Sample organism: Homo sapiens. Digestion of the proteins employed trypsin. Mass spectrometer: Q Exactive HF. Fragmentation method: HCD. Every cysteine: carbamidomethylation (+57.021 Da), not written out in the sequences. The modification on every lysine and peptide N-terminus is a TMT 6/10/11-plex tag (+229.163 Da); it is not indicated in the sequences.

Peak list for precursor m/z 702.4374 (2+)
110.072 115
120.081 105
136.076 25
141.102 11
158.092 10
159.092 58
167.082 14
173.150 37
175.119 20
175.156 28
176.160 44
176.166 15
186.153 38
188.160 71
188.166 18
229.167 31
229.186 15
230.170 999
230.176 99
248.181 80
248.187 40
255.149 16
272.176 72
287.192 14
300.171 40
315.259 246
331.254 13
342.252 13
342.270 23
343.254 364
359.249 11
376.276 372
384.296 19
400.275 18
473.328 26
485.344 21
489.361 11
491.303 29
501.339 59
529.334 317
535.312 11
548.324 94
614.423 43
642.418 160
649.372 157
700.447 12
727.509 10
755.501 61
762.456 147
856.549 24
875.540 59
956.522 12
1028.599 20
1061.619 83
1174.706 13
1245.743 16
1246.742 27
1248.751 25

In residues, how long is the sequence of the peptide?
It contains 8 residues.

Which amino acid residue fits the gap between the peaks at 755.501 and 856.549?
Spacing 101.048 -> threonine (T), residue mass 101.048.

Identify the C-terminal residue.
Lysine, symbol K.

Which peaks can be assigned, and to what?
376.28 y1 +K | 491.30 y2 +D | 548.32 y3 +G | 649.37 y4 +T | 762.46 y5 +L | 875.54 y6 +I | 1061.62 y7 +W | 343.25 b1 +I | 529.33 b2 +W | 642.42 b3 +I | 755.50 b4 +L | 856.55 b5 +T | 1028.60 b7 +GD | 359.25 y1-NH3 | 315.26 a1 | 501.34 a2 | 614.42 a3 | 727.51 a4 | 272.18 internal WI-CO | 300.17 internal WI | 159.09 imm W | 230.17 tag ion

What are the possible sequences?
IWILTGDK
Confidence: confident, 99%
Also possible: none

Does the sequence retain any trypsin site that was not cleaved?
No site was missed.

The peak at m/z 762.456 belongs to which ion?
Identity of m/z 762.456: y5 - the last 5 residues (LTGDK), charge 1+.

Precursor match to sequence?
That is an error of +0.9 ppm, since the calculated m/z is 702.4368.